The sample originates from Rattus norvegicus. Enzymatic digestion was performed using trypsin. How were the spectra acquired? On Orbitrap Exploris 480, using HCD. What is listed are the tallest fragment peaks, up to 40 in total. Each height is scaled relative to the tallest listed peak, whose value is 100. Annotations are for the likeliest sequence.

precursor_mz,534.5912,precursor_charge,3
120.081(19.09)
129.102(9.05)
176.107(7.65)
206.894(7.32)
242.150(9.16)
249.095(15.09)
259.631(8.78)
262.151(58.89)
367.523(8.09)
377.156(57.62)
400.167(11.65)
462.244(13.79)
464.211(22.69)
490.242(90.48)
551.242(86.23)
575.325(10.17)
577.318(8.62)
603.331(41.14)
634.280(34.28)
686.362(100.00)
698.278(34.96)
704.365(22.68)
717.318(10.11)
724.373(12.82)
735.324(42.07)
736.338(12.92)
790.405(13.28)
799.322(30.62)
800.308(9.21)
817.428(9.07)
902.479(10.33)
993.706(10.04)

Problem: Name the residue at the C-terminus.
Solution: Arginine (R)

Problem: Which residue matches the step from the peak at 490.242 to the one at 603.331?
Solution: gap=113.089; residue=leucine or isoleucine (L/I); residue mass=113.084

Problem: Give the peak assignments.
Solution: [(262.151, "y2"), (464.211, "y4"), (551.242, "y5"), (698.278, "y6"), (799.322, "y7"), (400.167, "y7++"), (249.095, "b2"), (377.156, "b3"), (490.242, "b4"), (603.331, "b5"), (704.365, "b6"), (634.280, "y6-CH4SO"), (735.324, "y7-CH4SO"), (686.362, "b6-H2O"), (462.244, "a4"), (242.150, "QL internal")]

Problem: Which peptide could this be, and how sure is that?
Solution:
1. [-17.0265]-QHQLITVTM[+15.9949]SSDSR (confident, 99%)